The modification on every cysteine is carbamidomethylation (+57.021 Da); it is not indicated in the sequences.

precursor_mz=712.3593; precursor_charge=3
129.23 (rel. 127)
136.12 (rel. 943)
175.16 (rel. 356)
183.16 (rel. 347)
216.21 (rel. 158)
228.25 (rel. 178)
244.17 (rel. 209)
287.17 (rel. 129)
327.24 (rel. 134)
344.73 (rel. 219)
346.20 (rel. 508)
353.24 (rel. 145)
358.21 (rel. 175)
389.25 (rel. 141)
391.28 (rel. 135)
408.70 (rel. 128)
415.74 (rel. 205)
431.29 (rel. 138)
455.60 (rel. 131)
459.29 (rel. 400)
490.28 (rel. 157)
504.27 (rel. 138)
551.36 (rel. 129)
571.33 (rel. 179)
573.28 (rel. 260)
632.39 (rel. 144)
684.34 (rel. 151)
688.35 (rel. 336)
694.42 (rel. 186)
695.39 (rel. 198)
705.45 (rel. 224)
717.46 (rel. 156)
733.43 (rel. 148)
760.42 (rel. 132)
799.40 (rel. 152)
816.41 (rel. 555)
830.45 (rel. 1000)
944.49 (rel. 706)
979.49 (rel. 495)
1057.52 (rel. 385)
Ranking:
1. (+26)-VGYINDQYVLNPTQDELK (probable)
Calculated monoisotopic mass: 2134.0582 Da
Error: -1.0 ppm
Matched intensity: 71%
Bonds covered: 14 of 17
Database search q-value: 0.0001
Order taken from the database: V1-G2, E16-K18
Explained peaks: y7 = 830.45, immonium Y = 136.12, y8 = 944.49, b7 or b14(2+) = 816.41, b3 = 346.20, b8 = 979.49, b4 = 459.29, y9 = 1057.52, b2 = 183.16, b6 = 688.35, b5 = 573.28, b6(2+) = 344.73, y7(2+) = 415.74, b8(2+) = 490.28, b7-17 = 799.40, y6 = 733.43, y5 = 632.39, y3 = 389.25, y4 = 504.27, a4 = 431.29, b5(2+) = 287.17, b7(2+) = 408.70

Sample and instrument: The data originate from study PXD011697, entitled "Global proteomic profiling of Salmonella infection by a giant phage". Digestion of the proteins employed trypsin. Spectrometer: Orbitrap Fusion Lumos. MS2 resolution: low (0.5 m/z tolerance).